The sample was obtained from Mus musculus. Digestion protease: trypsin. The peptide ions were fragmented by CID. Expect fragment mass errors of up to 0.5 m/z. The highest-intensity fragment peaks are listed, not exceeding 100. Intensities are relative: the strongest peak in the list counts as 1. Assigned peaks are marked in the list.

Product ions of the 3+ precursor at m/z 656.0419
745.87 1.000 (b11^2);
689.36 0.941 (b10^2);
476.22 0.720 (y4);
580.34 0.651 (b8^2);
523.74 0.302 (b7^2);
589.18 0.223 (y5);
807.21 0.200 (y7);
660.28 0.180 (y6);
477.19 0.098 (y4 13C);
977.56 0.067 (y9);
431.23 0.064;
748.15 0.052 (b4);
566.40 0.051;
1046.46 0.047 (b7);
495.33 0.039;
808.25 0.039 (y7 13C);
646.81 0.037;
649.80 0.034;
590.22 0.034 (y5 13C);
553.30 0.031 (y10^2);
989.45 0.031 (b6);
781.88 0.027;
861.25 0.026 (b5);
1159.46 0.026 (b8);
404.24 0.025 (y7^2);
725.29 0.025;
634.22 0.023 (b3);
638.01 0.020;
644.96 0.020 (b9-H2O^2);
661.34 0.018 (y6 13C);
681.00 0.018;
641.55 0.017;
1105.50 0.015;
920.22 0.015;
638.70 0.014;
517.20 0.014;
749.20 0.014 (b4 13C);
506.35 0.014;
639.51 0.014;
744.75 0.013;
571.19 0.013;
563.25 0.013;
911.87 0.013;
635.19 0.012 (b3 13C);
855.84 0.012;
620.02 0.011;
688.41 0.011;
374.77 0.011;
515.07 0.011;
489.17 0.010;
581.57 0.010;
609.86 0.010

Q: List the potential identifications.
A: [TMT6plex]-YIQNLQGLFALPFGR
Conf.: very strong

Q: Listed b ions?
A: b3, b4, b5, b6, b7, b8, b10 and b11.

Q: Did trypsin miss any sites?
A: Count: 0.

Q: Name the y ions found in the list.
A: y4, y5, y6, y7, y9 and y10.